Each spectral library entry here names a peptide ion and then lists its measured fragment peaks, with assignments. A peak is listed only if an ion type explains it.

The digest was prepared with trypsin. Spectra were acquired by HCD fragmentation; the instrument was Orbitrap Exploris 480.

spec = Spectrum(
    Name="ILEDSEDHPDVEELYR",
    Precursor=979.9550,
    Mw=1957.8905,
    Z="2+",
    mz=[110.071, 175.118, 199.179, 227.173, 338.178, 356.217, 451.263, 558.283, 579.278, 580.304, 709.348, 744.828, 802.341, 808.422, 866.860, 923.424, 939.401, 970.939, 1020.498, 1151.478, 1157.552, 1250.536, 1272.565, 1508.629, 1603.672],
    h=[10, 15, 12, 13, 6, 8, 10, 5, 6, 8, 12, 15, 15, 19, 14, 12, 46, 11, 100, 9, 29, 5, 26, 6, 8],
    label=["immonium H", "y1", "a2", "b2", "y2", "b3", "y3", "b5", "y9++", "y4", "y5", "y12++", "b7", "y6", "y14++", "y7", "b8", "parent-H2O++", "y8", "b10", "y9", "b11", "y10", "b13", "y13"]
)
Confidence: 99%

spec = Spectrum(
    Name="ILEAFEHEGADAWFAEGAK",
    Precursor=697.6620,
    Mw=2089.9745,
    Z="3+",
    mz=[102.054, 110.071, 120.081, 129.102, 130.086, 147.112, 159.091, 199.180, 201.123, 215.140, 227.175, 243.132, 275.171, 356.217, 404.213, 475.252, 622.318, 694.811, 808.400, 868.390, 868.890, 879.430, 923.893, 924.405, 932.909, 933.408, 989.461, 994.454, 1122.522, 1251.560, 1388.605],
    h=[7, 14, 28, 25, 6, 18, 17, 100, 10, 13, 45, 8, 16, 6, 12, 14, 22, 12, 13, 13, 16, 12, 14, 19, 41, 54, 18, 10, 25, 14, 8],
    label=["immonium E", "immonium H", "immonium F", "y1-H2O", "y1-NH3", "y1", "immonium W", "a2", "y2-NH3", "internal-LE-CO", "b2", "internal-LE", "y3", "b3", "y4", "y5", "y6", "y13++", "y7", "y16++", "y16++ 13C", "y8", "y17-H2O++", "y17-NH3++", "y17++", "y17++ 13C", "y18++", "y9", "y11", "y12", "y13"]
)
Confidence: 99%

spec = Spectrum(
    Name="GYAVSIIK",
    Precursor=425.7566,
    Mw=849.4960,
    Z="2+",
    mz=[129.102, 130.086, 136.076, 147.113, 193.097, 221.092, 258.143, 260.197, 292.129, 371.229, 460.312, 559.382, 630.418],
    h=[7, 4, 65, 12, 100, 36, 4, 9, 7, 6, 15, 18, 63],
    label=["y1-H2O", "y1-NH3", "immonium Y", "y1", "a2", "b2", "internal-AVS", "y2", "b3", "internal-AVSI", "y4", "y5", "y6"]
)
Confidence: 98%